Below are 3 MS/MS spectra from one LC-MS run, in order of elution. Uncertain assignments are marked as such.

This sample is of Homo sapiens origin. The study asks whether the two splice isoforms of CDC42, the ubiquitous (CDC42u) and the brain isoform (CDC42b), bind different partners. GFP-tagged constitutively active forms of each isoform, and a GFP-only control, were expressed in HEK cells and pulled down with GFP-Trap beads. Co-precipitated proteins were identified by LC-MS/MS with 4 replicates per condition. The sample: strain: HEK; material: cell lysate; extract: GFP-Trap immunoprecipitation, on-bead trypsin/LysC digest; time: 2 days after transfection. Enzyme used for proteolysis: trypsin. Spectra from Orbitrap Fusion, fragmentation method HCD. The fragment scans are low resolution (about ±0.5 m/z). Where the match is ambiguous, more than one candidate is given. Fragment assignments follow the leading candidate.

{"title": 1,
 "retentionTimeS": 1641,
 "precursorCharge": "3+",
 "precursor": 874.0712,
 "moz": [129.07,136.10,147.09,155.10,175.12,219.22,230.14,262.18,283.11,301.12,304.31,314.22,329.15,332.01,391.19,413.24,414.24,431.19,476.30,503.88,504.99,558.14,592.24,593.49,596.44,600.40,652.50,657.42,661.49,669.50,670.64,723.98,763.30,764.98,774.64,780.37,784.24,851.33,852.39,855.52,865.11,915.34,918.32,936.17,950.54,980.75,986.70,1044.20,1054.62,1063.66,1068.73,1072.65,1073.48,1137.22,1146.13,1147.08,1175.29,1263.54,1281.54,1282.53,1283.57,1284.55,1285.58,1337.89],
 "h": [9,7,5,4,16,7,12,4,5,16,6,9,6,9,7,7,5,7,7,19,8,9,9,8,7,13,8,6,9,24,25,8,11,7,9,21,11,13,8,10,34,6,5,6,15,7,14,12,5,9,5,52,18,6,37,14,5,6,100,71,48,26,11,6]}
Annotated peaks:
  175.12 y1
  652.50 y5
  936.17 y18^2+
  986.70 y19^2+
  1072.65 y21^2+
  1146.13 y22^2+
  1281.54 y25^2+
  230.14 b3
  329.15 b4
  476.30 b5
  592.24 b12^2+
  774.64 b16^2+
  1054.62 y10-NH3
  1063.66 y21-H2O^2+
  1137.22 y22-H2O^2+
  301.12 a4
  1044.20 y20^2+ or b22-H2O^2+
Likeliest peptide: GGDVFGDTSFLSNHGGSSGSTHRSPR isolated at M+1
ID confidence: 0.99

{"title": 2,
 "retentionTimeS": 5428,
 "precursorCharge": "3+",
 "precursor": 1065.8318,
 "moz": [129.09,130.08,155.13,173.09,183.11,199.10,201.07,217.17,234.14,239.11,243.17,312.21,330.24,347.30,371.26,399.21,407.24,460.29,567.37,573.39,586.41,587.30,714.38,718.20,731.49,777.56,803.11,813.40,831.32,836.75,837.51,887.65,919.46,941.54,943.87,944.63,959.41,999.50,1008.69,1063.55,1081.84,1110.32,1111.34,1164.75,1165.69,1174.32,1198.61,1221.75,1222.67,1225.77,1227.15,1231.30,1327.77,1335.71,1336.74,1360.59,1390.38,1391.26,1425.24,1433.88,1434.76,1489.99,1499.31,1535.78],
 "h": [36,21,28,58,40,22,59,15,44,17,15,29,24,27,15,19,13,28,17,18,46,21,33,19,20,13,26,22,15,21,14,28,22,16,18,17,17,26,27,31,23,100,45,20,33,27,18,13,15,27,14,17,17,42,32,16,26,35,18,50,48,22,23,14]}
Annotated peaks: none made
Likeliest peptide: unknown

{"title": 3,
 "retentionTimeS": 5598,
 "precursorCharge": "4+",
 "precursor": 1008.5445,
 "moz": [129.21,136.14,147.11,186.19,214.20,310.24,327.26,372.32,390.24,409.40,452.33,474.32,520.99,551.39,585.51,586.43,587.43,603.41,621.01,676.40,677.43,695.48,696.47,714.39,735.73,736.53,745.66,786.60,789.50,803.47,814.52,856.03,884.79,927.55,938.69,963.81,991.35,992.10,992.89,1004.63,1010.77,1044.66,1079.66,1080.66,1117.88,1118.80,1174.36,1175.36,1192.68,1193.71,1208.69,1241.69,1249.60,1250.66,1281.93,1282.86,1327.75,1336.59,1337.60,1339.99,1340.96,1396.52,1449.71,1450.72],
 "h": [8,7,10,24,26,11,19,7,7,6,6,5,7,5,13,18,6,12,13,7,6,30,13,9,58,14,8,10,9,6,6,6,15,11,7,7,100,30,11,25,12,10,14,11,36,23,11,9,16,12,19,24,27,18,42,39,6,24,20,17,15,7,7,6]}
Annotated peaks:
  147.11 y1
  310.24 y2
  409.40 y3
  735.73 y12^2+
  1117.88 y19^2+
  745.66 y19^3+
  1174.36 y20^2+
  1339.99 y23^2+
  1396.52 y24^2+
  814.52 b9
  927.55 b10
  520.99 b11^2+
  585.51 b12^2+
  621.01 b13^2+
  786.60 b16^2+
  1281.93 b25^2+
  1208.69 b34^3+
  1241.69 b35^3+
  129.21 y1-H2O
  1336.59 b14-NH3 or b26-H2O^2+
  136.14 immonium Y
Likeliest peptide: KD[-18.0106]GNASGTTLLEALDCILPPTRPTDKPLRLPLQDVYK
ID confidence: 0.10
Lower-ranked matches: KDGNASGT[-18.0106]TLLEALDCILPPTRPTDKPLRLPLQDVYK (prob. 0.10); KDGNAS[-18.0106]GTTLLEALDCILPPTRPTDKPLRLPLQDVYK (prob. 0.05); KDGNASGTT[-18.0106]LLEALDCILPPTRPTDKPLRLPLQDVYK (prob. 0.05); something else (prob. 0.70)